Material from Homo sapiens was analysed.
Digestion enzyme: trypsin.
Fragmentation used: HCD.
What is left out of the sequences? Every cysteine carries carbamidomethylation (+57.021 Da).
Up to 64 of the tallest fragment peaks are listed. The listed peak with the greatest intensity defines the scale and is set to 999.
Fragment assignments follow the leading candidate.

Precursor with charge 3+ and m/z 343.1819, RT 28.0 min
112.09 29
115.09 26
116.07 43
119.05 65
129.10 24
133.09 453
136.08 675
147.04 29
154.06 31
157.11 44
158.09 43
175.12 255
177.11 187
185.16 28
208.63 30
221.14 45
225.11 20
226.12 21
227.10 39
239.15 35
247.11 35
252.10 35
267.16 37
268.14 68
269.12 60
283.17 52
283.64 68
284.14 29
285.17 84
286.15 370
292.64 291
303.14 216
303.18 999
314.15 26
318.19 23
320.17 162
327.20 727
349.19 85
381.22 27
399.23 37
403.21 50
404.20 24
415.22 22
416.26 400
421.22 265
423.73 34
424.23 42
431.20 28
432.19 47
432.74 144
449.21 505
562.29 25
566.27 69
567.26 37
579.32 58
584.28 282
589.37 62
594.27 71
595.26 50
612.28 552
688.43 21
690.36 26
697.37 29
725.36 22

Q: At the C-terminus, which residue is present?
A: It is arginine (R).

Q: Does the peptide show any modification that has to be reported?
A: No, none.

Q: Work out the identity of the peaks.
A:
175.12  y1 +R
303.18  y2 +Q
416.26  y3 +L
208.63  y3^2+
579.32  y4 +Y
432.74  y6^2+ +RE
320.17  b2 +YR
449.21  b3 +E
225.11  b3^2+
612.28  b4 +Y
725.36  b5 +L
157.11  y1-18
158.09  y1-17
285.17  y2-18
286.15  y2-17
399.23  y3-17
562.29  y4-17
690.36  y5-18
423.73  y6-18^2+
424.23  y6-17^2+
303.14  b2-17
431.20  b3-18
432.19  b3-17
594.27  b4-18
595.26  b4-17
421.22  a3
584.28  a4
697.37  a5
112.09  imm(R-17)
136.08  imm(Y)

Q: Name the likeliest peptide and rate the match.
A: {"YREYLQR": "99%"}